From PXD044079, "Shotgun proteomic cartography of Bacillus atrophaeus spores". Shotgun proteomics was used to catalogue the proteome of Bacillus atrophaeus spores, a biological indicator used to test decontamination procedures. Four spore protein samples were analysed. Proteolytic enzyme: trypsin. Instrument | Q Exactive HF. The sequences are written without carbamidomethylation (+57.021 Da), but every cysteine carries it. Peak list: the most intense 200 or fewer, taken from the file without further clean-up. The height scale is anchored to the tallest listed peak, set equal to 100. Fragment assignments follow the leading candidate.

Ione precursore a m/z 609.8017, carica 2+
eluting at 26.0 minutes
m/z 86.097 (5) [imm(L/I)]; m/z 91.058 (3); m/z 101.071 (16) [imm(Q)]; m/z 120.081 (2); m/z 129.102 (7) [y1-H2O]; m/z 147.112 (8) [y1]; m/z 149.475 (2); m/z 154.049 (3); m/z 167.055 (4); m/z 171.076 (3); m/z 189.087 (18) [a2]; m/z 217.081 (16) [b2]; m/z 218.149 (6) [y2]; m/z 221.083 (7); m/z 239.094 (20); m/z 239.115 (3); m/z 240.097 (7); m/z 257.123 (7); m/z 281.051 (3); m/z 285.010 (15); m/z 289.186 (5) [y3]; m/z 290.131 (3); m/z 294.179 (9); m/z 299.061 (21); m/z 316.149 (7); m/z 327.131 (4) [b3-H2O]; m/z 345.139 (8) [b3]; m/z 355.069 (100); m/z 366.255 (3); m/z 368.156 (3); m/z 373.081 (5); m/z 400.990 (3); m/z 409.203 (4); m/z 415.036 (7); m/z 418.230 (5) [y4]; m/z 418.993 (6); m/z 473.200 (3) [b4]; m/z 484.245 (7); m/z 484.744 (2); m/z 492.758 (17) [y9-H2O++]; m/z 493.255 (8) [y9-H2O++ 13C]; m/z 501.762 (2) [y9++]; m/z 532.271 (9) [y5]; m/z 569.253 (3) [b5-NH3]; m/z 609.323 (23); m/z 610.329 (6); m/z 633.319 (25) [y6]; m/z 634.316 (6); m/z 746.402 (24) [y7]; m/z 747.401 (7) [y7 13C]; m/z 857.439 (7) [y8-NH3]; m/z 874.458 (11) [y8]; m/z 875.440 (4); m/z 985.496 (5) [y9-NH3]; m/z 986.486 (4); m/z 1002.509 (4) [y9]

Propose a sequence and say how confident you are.
#1 SEQQLTNEAAK - near certain